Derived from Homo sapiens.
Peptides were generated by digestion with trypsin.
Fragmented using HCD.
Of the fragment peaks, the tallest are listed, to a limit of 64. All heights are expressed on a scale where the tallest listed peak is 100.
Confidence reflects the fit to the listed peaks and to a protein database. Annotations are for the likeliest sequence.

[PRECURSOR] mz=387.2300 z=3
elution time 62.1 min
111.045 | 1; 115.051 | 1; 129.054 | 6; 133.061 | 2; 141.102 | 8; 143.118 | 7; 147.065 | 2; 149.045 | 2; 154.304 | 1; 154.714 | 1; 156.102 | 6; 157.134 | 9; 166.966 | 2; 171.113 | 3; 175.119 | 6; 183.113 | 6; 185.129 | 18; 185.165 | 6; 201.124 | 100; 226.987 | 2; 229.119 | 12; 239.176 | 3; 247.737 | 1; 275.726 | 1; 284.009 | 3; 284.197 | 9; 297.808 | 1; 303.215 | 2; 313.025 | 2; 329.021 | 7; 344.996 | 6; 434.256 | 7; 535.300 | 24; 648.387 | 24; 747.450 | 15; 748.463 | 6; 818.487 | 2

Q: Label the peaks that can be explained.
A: y1 = 175.119; y2 = 303.215; y3 = 434.256; y4 = 535.300; y5 = 648.387; y6 = 747.450; y7 = 818.487; b2 = 229.119; a2 = 201.124; int AV-CO = 143.118; int LA-CO = 157.134; int AV = 171.113; int LA = 185.129; int LAV = 284.197

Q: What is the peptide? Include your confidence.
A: DILAVLTMKR (prob. 0.90)

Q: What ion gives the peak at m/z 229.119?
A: The identity of the m/z 229.119 peak is b2: the first 2 residues (DI), charge 1+.

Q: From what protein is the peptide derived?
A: Heat shock 70 kDa protein 14 (HSPA14, Q0VDF9), residues 475 to 484.

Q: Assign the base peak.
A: Ion: a2. m/z: 201.124. Corresponds to the first 2 residues (DI), charge 1+, minus CO.